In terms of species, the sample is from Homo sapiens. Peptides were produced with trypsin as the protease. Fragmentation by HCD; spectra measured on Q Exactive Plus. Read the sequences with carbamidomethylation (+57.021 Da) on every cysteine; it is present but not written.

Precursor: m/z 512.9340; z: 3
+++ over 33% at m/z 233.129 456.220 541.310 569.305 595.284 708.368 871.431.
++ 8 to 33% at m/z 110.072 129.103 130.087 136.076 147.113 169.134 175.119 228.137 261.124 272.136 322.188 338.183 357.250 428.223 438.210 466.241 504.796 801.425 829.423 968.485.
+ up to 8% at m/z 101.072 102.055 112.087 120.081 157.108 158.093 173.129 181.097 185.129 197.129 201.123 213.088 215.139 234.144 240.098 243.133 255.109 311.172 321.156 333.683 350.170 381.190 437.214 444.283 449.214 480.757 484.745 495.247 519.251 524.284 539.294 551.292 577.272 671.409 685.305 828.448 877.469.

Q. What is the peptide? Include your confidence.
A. RDPSLPYLEQYR, 0.99

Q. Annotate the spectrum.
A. y1 175.119 | y2 338.183 | y3 466.241 | y4 595.284 | y5 708.368 | y6 871.431 | y7 968.485 | y7++ 484.745 | b2 272.136 | b4 456.220 | b5 569.305 | b6++ 333.683 | b7 829.423 | y1-H2O 157.108 | y1-NH3 158.093 | y2-NH3 321.156 | y3-NH3 449.214 | y4-H2O 577.272 | b2-NH3 255.109 | b4-H2O 438.210 | b5-H2O 551.292 | a4 428.223 | a5 541.310 | a7 801.425 | internal SL-CO 173.129 | internal SL 201.123 | internal DP 213.088 | internal LE-CO 215.139 | internal PY-CO 233.129 | internal LE 243.133 | internal PY 261.124 | Imm-Q 101.072 | Imm-E 102.055 | Imm-R-NH3 112.087 | Imm-Y 136.076

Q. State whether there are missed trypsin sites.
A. Yes: after R1 (1 in all).